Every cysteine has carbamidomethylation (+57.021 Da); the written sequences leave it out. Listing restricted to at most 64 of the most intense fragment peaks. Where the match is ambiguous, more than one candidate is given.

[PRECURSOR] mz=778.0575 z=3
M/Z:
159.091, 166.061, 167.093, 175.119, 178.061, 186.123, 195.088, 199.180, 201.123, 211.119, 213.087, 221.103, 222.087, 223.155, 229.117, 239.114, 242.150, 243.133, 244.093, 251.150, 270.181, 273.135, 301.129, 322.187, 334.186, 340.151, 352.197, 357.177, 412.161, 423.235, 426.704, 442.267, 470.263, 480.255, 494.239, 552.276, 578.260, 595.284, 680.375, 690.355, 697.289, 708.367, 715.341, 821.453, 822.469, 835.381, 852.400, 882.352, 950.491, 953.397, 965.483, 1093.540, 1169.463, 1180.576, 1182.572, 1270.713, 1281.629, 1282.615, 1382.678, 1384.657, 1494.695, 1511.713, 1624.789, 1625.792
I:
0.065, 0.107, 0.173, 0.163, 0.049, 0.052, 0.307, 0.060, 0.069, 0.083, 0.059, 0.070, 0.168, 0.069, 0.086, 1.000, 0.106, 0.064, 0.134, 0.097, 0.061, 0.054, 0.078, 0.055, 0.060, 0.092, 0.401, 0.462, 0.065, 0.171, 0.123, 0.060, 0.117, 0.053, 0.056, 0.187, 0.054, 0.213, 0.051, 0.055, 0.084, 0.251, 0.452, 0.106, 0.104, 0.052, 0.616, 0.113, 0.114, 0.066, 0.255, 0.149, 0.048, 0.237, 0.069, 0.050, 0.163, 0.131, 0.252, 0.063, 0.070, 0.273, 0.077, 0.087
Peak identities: 175.119 -> y1 +R, 322.187 -> y2 +F, 423.235 -> y3 +T, 552.276 -> y4 +E, 715.341 -> y5 +Y, 852.400 -> y6 +H, 426.704 -> y6²⁺, 965.483 -> y7 +I, 1093.540 -> y8 +Q, 1180.576 -> y9 +S, 1281.629 -> y10 +T, 1382.678 -> y11 +T, 1511.713 -> y12 +E, 1624.789 -> y13 +I, 239.114 -> b2 +TH, 352.197 -> b3 +L, 480.255 -> b4 +Q, 595.284 -> b5 +D, 708.367 -> b6 +L, 821.453 -> b7 +I, 950.491 -> b8 +E, 835.381 -> y6-NH3, 1494.695 -> y12-NH3, 221.103 -> b2-H2O, 334.186 -> b3-H2O, 578.260 -> b5-NH3, 690.355 -> b6-H2O, 211.119 -> a2, 680.375 -> a6, 201.123 -> int(DL-CO), 223.155 -> int(HL-CO), 229.117 -> int(DL), 242.150 -> int(LQ), 243.133 -> int(IE), 244.093 -> int(QD), 251.150 -> int(HL), 273.135 -> int(HY-CO), 301.129 -> int(HY), 357.177 -> int(LQD), 470.263 -> int(LQDL), 494.239 -> int(HLQD), 1625.792 -> y13 isotope
Interpretation: THLQDLIETTSQIHYETFR (confidence 99%)
Elemental formula: C103H158N28O34; Error: +0.5 ppm; Protein's organism: Madurella mycetomatis; Residues the ladder does not order: T1-H2

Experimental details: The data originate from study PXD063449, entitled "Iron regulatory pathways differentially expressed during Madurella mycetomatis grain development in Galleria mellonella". The sample was obtained from Madurella mycetomatis. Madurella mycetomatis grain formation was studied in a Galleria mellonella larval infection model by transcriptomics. Conditions of this sample: strain: MM55; material: mycelia; treatment: iron limitation; time: 7 days; medium: iron-deplete yeast nitrogen base with glucose and glutamine, pH 6.5; extract: SDS lysate, FASP tryptic digest. Digestion enzyme: trypsin. Mass spectrometer: Q Exactive. Fragmentation method: HCD.